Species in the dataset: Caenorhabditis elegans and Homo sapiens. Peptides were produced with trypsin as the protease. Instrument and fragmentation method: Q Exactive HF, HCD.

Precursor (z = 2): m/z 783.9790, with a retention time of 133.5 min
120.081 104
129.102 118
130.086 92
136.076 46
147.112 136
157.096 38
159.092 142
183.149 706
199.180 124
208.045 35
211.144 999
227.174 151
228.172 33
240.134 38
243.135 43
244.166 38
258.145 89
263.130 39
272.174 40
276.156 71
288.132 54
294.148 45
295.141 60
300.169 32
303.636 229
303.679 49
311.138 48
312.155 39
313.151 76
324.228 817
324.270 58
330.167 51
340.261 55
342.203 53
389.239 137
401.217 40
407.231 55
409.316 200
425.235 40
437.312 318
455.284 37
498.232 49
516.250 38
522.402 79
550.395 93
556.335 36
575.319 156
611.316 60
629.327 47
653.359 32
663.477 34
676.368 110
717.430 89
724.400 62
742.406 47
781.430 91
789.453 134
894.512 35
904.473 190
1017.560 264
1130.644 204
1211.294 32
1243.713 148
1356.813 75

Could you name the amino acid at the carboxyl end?
Lysine, i.e. K.

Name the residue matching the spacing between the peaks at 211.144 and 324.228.
The distance between the peaks is 113.084, which fits the residue mass of leucine or isoleucine (L/I), 113.084.

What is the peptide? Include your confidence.
LPLLLLDLTWLEK (confident)

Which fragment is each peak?
147.112 y1+, 276.156 y2+, 389.239 y3+, 575.319 y4+, 676.368 y5+, 789.453 y6+, 904.473 y7+, 1017.560 y8+, 1130.644 y9+, 1356.813 y11+, 211.144 b2+, 324.228 b3+, 437.312 b4+, 550.395 b5+, 663.477 b6+, 129.102 y1-H2O+, 130.086 y1-NH3+, 258.145 y2-H2O+, 183.149 a2+, 409.316 a4+, 522.402 a5+, 199.180 int. LL-CO, 227.174 int. LL, 243.135 int. LE, 272.174 int. WL-CO, 288.132 int. TW, 300.169 int. WL, 312.155 int. DLT-H2O, 330.167 int. DLT, 340.261 int. LLL, 342.203 int. LLD, 401.217 int. LTW, 455.284 int. LLLD, 159.092 imm(W)